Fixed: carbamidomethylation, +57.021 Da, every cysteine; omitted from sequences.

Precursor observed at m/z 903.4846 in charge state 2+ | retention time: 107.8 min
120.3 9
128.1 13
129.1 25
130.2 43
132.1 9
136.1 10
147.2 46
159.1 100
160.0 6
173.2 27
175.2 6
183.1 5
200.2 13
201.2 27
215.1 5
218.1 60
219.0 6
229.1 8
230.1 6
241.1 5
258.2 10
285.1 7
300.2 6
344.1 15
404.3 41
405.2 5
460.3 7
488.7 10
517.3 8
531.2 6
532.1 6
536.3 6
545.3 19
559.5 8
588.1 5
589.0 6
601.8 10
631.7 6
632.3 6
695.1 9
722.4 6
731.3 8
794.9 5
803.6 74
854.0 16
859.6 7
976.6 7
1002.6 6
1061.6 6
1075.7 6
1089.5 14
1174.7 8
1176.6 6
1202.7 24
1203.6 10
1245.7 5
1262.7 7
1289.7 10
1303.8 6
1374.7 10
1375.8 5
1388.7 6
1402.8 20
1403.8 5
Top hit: VTPMDFLRDTLLWAK - 0.99
Mods: none | Formula: C84H132N20O22S | Monoisotopic mass: 1804.9546 Da | Error: +0.0 ppm | Share of listed intensity explained: 63% | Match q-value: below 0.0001 | From protein: Putative ligase MSMEG_5435/MSMEI_5285 (MSMEG_5435, A0R3D6) | Precursor neutral mass: 1804.955 Da | Order taken from the database: P3-D5, F6-L7, R8-D9
Matched peaks:
  120.3 immonium F
  129.1 y(1)-H2O
  130.2 y(1)-NH3
  147.2 y(1)
  159.1 immonium W
  173.2 a(2)
  183.1 b(2)-H2O
  200.2 y(2)-H2O
  201.2 b(2)
  218.1 y(2)
  404.3 y(3)
  405.2 y(3) iso1
  517.3 y(4)
  803.6 y(13)++
  854.0 y(14)++
  1002.6 y(8)
  1075.7 b(9)
  1176.6 b(10)
  1245.7 y(10)-NH3
  1262.7 y(10)
  1289.7 b(11)
  1374.7 a(12)
  1402.8 b(12)
  1403.8 b(12) iso1

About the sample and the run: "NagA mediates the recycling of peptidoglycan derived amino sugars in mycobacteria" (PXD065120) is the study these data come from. Organism: Mycolicibacterium smegmatis. Recorded for this sample: material: whole cells; medium: Middlebrook 7H9; time: mid-exponential phase (OD600 0.8); genotype: wild type. enzyme=trypsin. Tandem mass spectra were obtained on Orbitrap Fusion. MS2 resolution: low (0.5 m/z tolerance).